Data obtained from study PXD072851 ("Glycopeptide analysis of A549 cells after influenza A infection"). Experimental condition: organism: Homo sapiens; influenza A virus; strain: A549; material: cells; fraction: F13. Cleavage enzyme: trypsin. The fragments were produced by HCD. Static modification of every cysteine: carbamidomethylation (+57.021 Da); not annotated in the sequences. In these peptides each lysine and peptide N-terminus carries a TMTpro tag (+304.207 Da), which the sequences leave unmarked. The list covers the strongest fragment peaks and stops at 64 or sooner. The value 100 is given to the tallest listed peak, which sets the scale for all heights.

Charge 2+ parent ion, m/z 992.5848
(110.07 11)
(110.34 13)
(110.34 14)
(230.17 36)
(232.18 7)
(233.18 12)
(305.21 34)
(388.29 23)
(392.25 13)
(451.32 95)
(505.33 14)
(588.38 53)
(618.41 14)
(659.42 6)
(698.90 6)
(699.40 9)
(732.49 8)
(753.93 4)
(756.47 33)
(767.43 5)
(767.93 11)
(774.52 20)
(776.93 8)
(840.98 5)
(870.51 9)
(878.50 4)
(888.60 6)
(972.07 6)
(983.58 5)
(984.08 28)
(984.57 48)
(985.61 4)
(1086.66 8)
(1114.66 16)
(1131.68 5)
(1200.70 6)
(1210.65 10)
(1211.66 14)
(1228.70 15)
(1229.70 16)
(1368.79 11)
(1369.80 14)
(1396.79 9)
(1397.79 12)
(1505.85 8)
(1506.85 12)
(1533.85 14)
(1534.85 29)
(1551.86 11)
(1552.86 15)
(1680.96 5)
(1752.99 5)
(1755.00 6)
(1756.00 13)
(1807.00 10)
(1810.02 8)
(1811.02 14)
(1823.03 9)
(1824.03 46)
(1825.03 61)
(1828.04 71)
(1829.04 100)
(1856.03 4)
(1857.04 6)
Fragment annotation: 451.32 = y1, 588.38 = y2, 659.42 = y3, 756.47 = y4, 870.51 = y5, 1210.65 = y8, 392.25 = b1, 505.33 = b2, 618.41 = b3, 774.52 = b4, 985.61 = b6, 1114.66 = b7, 1228.70 = b8, 1396.79 = b10, 698.90 = b10^2, 1533.85 = b11, 767.43 = b11^2, 1086.66 = a7, 1200.70 = a8, 1368.79 = a10, 1505.85 = a11, 983.58 = precursor-H2O^2, 984.08 = precursor-NH3^2, 110.07 = imm(H), 305.21 = tag ion, 699.40 = b10^2 isotope, 984.57 = precursor-NH3^2 isotope, 1211.66 = y8 isotope, 1229.70 = b8 isotope, 1369.80 = a10 isotope, 1397.79 = b10 isotope, 1506.85 = a11 isotope
Best match: SLIRPNENPAHK
Match confidence: likely
Other contenders: SIIRPNENPAHK (long shot)
Observed mass: 1983.155 Da